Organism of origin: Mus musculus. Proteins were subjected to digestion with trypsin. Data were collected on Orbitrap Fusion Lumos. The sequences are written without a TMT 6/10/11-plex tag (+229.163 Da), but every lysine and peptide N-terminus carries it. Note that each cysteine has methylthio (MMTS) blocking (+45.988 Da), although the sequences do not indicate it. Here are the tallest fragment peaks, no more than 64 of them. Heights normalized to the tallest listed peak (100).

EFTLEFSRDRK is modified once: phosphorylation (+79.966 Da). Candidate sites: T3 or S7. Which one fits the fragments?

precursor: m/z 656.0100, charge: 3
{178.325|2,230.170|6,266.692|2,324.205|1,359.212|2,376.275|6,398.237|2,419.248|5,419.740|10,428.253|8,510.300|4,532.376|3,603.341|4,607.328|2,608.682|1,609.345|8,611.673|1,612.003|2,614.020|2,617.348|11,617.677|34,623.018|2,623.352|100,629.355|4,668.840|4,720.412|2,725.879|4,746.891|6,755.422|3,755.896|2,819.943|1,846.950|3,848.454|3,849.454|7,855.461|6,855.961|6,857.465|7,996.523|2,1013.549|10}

S7 is the site: EFTLEFS(ph)RDRK. b(4) at 720.412, b(5) at 849.454 and b(6) at 996.523: consistent with S7, not with T3.

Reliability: high, 99%
Labelled peaks:
230.170 tag ion
266.692 y(2)^2+
324.205 y(3)^2+
359.212 b(1)
376.275 y(1)
510.300 y(6)-98^2+
532.376 y(2)
607.328 b(3)
623.352 precursor-98^3+
668.840 b(9)-98^2+
720.412 b(4)
746.891 b(10)-98^2+
755.422 y(10)-98^2+
849.454 b(5)
996.523 b(6)